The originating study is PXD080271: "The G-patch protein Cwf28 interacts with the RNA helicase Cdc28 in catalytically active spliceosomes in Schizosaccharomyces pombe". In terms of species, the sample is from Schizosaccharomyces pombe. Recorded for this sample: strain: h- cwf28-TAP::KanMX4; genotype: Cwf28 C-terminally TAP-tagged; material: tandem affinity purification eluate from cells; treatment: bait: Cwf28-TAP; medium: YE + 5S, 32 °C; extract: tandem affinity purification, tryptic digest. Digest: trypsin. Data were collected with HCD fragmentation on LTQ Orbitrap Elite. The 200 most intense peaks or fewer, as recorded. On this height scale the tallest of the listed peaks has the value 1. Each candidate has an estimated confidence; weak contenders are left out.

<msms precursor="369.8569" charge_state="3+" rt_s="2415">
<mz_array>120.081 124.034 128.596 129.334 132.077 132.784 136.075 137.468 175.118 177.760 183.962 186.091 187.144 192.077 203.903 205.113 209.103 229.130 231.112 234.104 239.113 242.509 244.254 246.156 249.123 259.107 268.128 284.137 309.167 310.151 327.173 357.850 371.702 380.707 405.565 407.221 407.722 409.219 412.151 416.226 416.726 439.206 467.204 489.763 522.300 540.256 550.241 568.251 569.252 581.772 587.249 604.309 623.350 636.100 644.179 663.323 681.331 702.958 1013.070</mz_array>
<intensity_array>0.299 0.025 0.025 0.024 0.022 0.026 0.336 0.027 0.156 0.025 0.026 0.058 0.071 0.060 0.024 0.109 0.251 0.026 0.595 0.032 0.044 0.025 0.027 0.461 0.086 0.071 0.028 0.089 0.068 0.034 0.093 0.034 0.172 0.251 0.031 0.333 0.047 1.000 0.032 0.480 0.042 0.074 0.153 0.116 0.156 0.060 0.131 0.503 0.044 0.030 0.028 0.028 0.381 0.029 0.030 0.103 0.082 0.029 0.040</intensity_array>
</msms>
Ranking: {"EFAHTLYAR": "99%"}
Mods: none
Formula: C51H74N14O14
Error: -1.8 ppm
Matched intensity: 74%
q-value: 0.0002
Source protein: Pre-mRNA-splicing factor ATP-dependent RNA helicase-like protein cdc28 (cdc28, Q10752)
Protein positions: 57-65
Organism: Schizosaccharomyces pombe
Measured neutral mass: 1106.549 Da
Order not fixed by the main ion series: none
Fragment matches:
m/z 175.118: y1
m/z 246.156: y2
m/z 409.219: y3
m/z 205.113: y3²⁺
m/z 522.300: y4
m/z 623.350: y5
m/z 380.707: y6²⁺
m/z 416.226: y7²⁺
m/z 489.763: y8²⁺
m/z 229.130: y2-NH3
m/z 371.702: y6-H2O²⁺
m/z 407.221: y7-H2O²⁺
m/z 259.107: b2-H2O
m/z 467.204: b4-H2O
m/z 234.104: b4-H2O²⁺
m/z 568.251: b5-H2O
m/z 681.331: b6-H2O
m/z 249.123: a2
m/z 209.103: internal AH
m/z 239.113: internal HT
m/z 310.151: internal AHT
m/z 120.081: F immonium
m/z 136.075: Y immonium
m/z 407.722: y7-H2O²⁺+i
m/z 416.726: y7²⁺+i
m/z 569.252: b5-H2O+i